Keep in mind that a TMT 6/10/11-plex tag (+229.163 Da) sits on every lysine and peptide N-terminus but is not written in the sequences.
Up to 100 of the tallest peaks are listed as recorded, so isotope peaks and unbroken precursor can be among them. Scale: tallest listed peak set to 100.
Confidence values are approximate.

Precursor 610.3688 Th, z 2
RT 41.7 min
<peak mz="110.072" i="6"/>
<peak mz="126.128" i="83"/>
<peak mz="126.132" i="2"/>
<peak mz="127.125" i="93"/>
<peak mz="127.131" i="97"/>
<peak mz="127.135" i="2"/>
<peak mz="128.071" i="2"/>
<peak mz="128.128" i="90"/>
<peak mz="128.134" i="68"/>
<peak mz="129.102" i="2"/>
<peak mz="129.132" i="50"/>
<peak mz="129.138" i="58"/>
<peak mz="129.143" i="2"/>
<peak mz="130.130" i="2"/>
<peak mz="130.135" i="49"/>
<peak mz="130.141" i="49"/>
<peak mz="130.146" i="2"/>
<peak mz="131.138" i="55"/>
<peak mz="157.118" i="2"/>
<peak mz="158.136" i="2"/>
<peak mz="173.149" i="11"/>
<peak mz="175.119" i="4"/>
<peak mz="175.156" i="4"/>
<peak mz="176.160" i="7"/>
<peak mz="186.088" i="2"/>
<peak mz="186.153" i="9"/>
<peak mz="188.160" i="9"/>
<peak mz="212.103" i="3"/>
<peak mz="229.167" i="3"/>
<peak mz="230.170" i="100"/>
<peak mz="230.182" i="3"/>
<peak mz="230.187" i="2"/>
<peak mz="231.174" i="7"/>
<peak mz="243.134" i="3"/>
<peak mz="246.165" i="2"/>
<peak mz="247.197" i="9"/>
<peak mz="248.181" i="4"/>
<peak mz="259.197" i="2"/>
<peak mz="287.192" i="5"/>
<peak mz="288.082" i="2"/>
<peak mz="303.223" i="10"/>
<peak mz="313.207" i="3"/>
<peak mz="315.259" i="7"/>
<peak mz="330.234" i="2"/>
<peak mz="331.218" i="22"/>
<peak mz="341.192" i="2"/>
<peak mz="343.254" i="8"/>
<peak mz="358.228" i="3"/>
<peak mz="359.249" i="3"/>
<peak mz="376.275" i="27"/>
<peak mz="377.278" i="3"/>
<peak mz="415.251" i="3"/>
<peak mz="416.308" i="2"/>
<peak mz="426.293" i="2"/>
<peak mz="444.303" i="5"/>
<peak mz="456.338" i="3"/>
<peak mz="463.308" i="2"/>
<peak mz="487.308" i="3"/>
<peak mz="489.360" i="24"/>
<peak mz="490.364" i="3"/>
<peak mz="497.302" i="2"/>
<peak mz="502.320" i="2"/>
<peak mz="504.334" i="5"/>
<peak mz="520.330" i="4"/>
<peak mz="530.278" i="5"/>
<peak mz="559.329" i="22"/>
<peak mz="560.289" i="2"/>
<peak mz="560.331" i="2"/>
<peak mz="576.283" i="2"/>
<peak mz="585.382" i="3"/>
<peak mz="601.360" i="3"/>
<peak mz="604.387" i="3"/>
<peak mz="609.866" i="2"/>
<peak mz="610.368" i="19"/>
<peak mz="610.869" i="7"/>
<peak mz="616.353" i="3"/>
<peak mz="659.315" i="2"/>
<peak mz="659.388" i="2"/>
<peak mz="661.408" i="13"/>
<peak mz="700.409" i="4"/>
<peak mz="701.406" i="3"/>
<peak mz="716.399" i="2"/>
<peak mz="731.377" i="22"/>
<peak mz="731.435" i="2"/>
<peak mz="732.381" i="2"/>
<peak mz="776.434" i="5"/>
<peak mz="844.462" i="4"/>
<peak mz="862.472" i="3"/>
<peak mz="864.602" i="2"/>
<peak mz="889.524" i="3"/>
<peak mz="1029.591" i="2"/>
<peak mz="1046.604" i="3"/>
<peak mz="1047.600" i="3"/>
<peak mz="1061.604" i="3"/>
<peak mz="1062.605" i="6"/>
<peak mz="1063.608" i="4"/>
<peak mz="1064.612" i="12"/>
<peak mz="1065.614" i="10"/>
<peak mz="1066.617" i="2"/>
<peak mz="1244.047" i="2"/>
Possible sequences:
1. TIDGDLK	0.99
PTMs: only the fixed ones
Mass error: +0.4 ppm
Explained intensity: 82%
Protein's organism: Pisum sativum
Order not shown by the fragments: none
Matched peaks: 230.17 whole tag, 127.13 tag reporter, 127.13 tag reporter, 128.13 tag reporter, 126.13 tag reporter, 128.13 tag reporter, 129.14 tag reporter, 131.14 tag reporter, 129.13 tag reporter, 130.14 tag reporter, 130.14 tag reporter, 376.28 y1, 489.36 y2, 731.38 b5, 331.22 b1, 559.33 b3, 610.37 prec^2, 661.41 y4, 303.22 a1, 610.87 prec^2+i, 231.17 whole tag+i, 444.30 b2, 776.43 y5, 844.46 b6, 377.28 y1+i, 359.25 y1-17, 601.36 prec-18^2, 490.36 y2+i, 616.35 b4, 604.39 y3, 889.52 y6, 130.13 tag reporter, 560.33 b3+i, 288.08 int DGD, 732.38 b5+i, 130.15 tag reporter, 129.14 tag reporter, 126.13 tag reporter, 127.14 tag reporter, 416.31 a2, 426.29 b2-18

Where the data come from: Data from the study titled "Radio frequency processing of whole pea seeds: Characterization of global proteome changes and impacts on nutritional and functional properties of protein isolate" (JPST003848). Sample from Lathyrus oleraceus subsp. oleraceus. Yellow pea seeds were treated with radio frequency processing and the protein isolate was analysed by TMT-labelled global proteomics. Runs are fractions of two TMT plexes; the mixed conditions are labelled within each run. The sample: material: seed protein isolate. Digest: trypsin. The instrument was Q Exactive, and the fragmentation method was HCD.